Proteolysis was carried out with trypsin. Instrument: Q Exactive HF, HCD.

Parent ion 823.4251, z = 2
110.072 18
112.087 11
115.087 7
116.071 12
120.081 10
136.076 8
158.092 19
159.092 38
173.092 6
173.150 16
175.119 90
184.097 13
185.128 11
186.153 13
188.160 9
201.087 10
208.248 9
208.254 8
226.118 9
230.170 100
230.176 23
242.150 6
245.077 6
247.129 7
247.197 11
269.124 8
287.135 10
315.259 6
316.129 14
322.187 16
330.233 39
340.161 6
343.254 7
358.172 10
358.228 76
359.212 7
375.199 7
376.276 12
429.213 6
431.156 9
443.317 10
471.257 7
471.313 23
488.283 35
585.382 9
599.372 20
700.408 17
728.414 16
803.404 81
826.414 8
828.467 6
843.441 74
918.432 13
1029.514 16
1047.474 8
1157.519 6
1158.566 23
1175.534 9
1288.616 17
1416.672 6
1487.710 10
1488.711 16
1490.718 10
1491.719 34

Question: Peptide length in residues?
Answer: It has 11 residues.

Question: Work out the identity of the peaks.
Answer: y1 +R = 175.119 | y3 +AE = 375.199 | y4 +L = 488.283 | y6 +WE = 803.404 | y7 +D = 918.432 | y8 +E = 1047.474 | y9 +Q = 1175.534 | y10 +I = 1288.616 | b1 +(tmt)-Q = 358.228 | b2 +I = 471.313 | b3 +Q = 599.372 | b4 +E = 728.414 | b5 +D = 843.441 | b6 +W = 1029.514 | b7 +E = 1158.566 | y1-NH3 = 158.092 | y2-NH3 = 287.135 | y3-NH3 = 358.172 | y4-NH3 = 471.257 | y9-H2O = 1157.519 | b5-NH3 = 826.414 | a1 = 330.233 | a2 = 443.317 | internal AE-CO = 173.092 | internal LA = 185.128 | internal AE = 201.087 | internal IQ = 242.150 | internal ED = 245.077 | internal WE = 316.129 | internal WEL = 429.213 | internal EDW = 431.156 | imm(R-NH3) = 112.087 | imm(W) = 159.092 | tag ion = 230.170

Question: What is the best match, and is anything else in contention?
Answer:
  (tmt)-QIQEDWELAER [0.99]